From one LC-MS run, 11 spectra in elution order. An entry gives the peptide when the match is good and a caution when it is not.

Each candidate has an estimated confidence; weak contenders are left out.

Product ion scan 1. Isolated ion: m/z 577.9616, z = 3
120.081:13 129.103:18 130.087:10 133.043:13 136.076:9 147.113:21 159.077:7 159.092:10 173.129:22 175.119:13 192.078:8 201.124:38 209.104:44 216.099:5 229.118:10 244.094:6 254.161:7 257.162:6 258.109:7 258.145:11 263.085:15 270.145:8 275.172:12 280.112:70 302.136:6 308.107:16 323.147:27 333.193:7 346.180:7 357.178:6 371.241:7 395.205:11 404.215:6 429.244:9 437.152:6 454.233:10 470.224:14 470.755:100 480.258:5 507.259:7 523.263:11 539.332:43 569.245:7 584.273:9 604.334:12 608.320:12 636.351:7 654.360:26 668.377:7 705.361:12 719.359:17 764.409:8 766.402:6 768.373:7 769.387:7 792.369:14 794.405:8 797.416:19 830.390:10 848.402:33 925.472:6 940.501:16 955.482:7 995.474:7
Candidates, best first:
1. AHNPTGVDPRPEQWK (0.90)
Theoretical neutral mass: 1730.8489 Da; Matched intensity: 36%; Neutral mass: 1730.863 Da; Peptide ends: one end was not made by the enzyme
Ion assignments: 129.103 [y1-H2O+]; 130.087 [y1-NH3+]; 147.113 [y1+]; 159.092 [immonium W]; 209.104 [b2+]; 258.145 [int TGV]; 323.147 [b3+]; 333.193 [y2+]; 470.224 [int PTGVD]; 470.755 [y7++]; 480.258 [int PRPE]; 523.263 [b10++]; 608.320 [int PRPEQ]; 705.361 [y12++]; 792.369 [b8+]; 940.501 [y7+]

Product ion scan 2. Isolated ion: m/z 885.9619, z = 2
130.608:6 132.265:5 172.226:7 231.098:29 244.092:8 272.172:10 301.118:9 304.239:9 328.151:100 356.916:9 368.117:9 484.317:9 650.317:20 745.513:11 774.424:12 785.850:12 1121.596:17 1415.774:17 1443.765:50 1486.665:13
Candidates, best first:
1. RPTTPAPTPTTPPQPPD (0.60)
Neutral mass: 1769.909 Da
Ion assignments: 231.098 [y2+]; 328.151 [y3+]; 650.317 [y6+]; 1121.596 [b11+]; 1415.774 [a14+]; 1443.765 [b14+]

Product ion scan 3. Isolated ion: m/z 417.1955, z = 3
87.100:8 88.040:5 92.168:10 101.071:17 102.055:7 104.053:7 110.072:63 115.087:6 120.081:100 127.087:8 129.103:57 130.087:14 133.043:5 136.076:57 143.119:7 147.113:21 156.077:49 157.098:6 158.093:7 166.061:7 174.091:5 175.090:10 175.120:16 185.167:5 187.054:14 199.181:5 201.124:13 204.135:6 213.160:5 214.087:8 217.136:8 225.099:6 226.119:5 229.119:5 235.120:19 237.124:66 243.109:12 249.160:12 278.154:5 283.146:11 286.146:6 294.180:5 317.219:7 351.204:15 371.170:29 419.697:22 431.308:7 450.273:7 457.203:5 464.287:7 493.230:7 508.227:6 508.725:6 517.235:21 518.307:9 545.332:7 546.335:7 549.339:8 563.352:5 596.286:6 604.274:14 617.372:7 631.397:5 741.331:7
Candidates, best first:
1. TYFPHFDVSH (0.99)
Theoretical neutral mass: 1248.5564 Da; Matched intensity: 51%; Neutral mass: 1248.565 Da; Peptide ends: one end was not made by the enzyme
Ion assignments: 88.040 [immonium D]; 110.072 [immonium H]; 120.081 [immonium F]; 136.076 [immonium Y]; 156.077 [y1+]; 225.099 [y2-H2O+]; 235.120 [int PH]; 237.124 [a2+]; 243.109 [y2+]; 371.170 [y6++]; 419.697 [y7++]; 457.203 [y4+]; 493.230 [y8++]; 596.286 [int PHFDV]; 604.274 [y5+]; 741.331 [y6+]

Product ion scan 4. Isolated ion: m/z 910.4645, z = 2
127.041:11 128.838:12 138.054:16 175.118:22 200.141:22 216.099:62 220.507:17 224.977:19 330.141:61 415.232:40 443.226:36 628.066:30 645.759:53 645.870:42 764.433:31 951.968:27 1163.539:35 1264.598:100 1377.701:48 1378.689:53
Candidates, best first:
1. SQNIITDSSSLN[Deamidated]AEAIR (0.70)
Neutral mass: 1818.914 Da
Ion assignments: 175.118 [y1+]; 216.099 [b2+]; 330.141 [b3+]; 415.232 [a4+]; 443.226 [b4+]; 1163.539 [y11+]; 1264.598 [y12+]; 1377.701 [y13+]

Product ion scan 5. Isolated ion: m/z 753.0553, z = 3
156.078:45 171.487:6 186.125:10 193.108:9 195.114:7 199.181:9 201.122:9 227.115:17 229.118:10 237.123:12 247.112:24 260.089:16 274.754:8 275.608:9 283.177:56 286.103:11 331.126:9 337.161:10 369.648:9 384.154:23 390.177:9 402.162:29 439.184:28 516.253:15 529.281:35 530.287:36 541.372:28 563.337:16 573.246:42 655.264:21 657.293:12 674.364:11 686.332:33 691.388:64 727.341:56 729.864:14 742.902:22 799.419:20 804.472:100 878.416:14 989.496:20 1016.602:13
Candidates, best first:
1. LIQHAQIPPEDSEIITNMAH (0.90)
Theoretical neutral mass: 2256.1209 Da; Matched intensity: 52%; Neutral mass: 2256.144 Da; Peptide ends: one end was not made by the enzyme
Ion assignments: 156.078 [y1+]; 195.114 [int PP]; 199.181 [a2+]; 227.115 [y2+]; 337.161 [int QHA]; 439.184 [int PPED]; 563.337 [b5+]; 573.246 [y5+]; 655.264 [int PPEDSE]; 674.364 [b6-NH3+]; 686.332 [y6+]; 691.388 [b6+]; 727.341 [y13++]; 729.864 [b13++]; 799.419 [y7+]; 804.472 [b7+]

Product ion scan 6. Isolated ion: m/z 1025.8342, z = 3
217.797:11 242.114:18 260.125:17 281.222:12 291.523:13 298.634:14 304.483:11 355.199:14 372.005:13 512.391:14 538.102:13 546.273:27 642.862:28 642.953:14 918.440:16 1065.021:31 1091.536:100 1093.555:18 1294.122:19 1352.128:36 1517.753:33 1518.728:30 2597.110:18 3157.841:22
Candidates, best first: no confident match
Neutral mass: 3074.481 Da

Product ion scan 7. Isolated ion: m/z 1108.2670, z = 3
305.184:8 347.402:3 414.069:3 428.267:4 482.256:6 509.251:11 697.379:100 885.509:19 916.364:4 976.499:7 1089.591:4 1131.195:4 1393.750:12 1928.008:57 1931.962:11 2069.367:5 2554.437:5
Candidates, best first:
1. GLPPRPPSSHNRPPPPQSLEGLRQLHYHR with an M+2 precursor (0.50)
2. FLNGFLAGAVVGAAGAGLTALQFFRRPDAESAK (0.15)
Different peptides fit this precursor.
Neutral mass: 3321.779 Da (M+2 peak)
Ion assignments (first sequence): 697.379 [b13++]; 1393.750 [b13+]; 1928.008 [y16+]

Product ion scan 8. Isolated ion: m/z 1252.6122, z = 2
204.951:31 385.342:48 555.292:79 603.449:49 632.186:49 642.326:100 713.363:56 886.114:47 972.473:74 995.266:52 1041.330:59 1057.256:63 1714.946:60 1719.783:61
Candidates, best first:
1. WGQTLPTTSSTDEGNPKREGGER with an M+1 precursor (0.55)
Neutral mass: 2503.210 Da (M+1 peak)
Ion assignments: 972.473 [b9+]; 1719.783 [y16+]

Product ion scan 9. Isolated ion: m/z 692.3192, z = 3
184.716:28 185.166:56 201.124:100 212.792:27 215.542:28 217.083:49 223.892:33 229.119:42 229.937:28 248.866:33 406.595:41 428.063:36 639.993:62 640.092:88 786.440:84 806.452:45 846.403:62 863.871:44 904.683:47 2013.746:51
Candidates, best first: unidentified
Neutral mass: 2073.936 Da

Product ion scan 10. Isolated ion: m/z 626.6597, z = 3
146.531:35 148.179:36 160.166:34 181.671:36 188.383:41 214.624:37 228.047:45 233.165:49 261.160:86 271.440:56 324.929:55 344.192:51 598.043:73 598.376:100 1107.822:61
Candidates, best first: unidentified
Neutral mass: 1876.957 Da

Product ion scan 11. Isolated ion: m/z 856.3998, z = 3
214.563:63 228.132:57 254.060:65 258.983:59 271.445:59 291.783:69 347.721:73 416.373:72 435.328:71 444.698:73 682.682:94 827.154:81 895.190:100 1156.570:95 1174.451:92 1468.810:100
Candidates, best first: no confident match
Neutral mass: 2566.178 Da

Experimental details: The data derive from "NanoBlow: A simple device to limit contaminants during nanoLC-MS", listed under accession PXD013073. Sample organism: Mus musculus. Experimental condition: material: brain tryptic digest; dose: 100 ng peptide injected. Digestion: trypsin. MS instrument: Q Exactive | fragmentation: HCD.